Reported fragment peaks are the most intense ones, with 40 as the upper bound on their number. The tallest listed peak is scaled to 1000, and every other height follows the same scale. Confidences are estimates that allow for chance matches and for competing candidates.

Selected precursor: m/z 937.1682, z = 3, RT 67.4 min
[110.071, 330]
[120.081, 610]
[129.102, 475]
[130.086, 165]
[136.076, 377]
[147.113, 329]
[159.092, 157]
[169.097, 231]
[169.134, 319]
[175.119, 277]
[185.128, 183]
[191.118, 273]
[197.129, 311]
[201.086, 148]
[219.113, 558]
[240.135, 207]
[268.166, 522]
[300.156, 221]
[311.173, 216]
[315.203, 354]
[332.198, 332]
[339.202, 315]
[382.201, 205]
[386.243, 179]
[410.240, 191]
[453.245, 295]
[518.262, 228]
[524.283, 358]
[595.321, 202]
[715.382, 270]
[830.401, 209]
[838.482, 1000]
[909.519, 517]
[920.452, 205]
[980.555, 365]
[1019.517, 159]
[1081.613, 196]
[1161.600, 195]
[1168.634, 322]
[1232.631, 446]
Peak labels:
y1: 147.113
y3: 315.203
y4: 386.243
y10: 838.482
y11: 909.519
y12: 980.555
y14: 1168.634
b2: 219.113
b3: 332.198
b5: 518.262
b9: 920.452
b10: 1019.517
b12: 1161.600
b13: 1232.631
y1-H2O: 129.102
y1-NH3: 130.086
a2: 191.118
int(AP): 169.097
int(PV-CO): 169.134
int(LA): 185.128
int(PV): 197.129
int(AAP): 240.135
int(APV): 268.166
int(LAD): 300.156
int(AAAP): 311.173
int(AAPV): 339.202
int(PVAAA): 410.240
int(PAAAAA): 453.245
imm(F): 120.081
Shortlist:
  AFLADPSAFVAAAPVAAASTAAPAAAAAAPAK - 90%
Modifications: none; Precursor error: +0.6 ppm; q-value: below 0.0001; From protein: Large ribosomal subunit protein uL10 (RPLP0, G1SPK4); Location: 267-298; Species: Oryctolagus cuniculus; Residues the ladder does not order: A1-F2, A4-D5, P6-F9, P14-A18, S19-T20, P23-A28, P30-A31

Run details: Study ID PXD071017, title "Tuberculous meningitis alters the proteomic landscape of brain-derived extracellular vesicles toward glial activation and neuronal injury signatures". Material from Oryctolagus cuniculus was analysed. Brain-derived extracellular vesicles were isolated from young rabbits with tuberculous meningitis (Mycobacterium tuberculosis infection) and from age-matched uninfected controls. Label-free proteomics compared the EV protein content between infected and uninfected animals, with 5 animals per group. Experimental condition: material: brain-derived extracellular vesicles. enzyme=trypsin. The instrument used was Orbitrap Exploris 240.